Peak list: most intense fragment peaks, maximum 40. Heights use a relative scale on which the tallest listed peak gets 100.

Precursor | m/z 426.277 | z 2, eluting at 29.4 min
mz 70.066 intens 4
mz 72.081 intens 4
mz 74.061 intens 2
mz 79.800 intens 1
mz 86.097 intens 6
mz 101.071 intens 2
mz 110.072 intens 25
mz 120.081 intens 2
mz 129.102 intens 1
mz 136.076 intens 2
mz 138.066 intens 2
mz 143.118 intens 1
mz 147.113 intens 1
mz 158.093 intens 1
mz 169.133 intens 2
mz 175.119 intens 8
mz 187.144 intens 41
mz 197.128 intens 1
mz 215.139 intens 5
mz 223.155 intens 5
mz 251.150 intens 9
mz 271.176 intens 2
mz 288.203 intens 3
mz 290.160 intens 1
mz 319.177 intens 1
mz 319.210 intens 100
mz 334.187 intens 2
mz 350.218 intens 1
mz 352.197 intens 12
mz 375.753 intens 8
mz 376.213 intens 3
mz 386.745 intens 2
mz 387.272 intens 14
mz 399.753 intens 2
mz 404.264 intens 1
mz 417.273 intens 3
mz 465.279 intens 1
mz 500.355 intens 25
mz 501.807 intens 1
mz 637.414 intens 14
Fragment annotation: immonium V = 72.081, a1 = 74.061, immonium L/I = 86.097, immonium H = 110.072, y1-NH3 = 158.093, y1 = 175.119, a2 = 187.144, b2-H2O = 197.128, b2 = 215.139, internal-LH-CO = 223.155, internal-LH = 251.150, y2-NH3 = 271.176, y2 = 288.203, y5²⁺ = 319.210, b3-H2O = 334.187, internal-LHV = 350.218, b3 = 352.197, y6²⁺ = 375.753, prec-H2O²⁺ = 417.273, y4 = 500.355, y5 = 637.414
Top candidate: TLHVIIR - probable; or TLHIVIR - unlikely
Modified residues: none; Molecular formula: C39H70N12O9; Theoretical neutral mass: 850.5389 Da; Share of listed intensity explained: 86%; Species: Psylliodes chrysocephalus; Neutral mass: 850.539 Da; Stretches of unproven order: V4-I5

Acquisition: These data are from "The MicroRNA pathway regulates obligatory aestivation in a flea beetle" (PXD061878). The biological source of the sample is Psylliodes chrysocephalus. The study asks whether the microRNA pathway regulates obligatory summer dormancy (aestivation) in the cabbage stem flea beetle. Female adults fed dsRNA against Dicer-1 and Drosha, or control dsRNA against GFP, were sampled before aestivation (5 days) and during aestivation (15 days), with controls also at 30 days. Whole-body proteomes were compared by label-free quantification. Sample conditions: material: whole body, adult females (pool of 4). The digesting enzyme was trypsin. The instrument was Q Exactive, and the fragmentation method was HCD.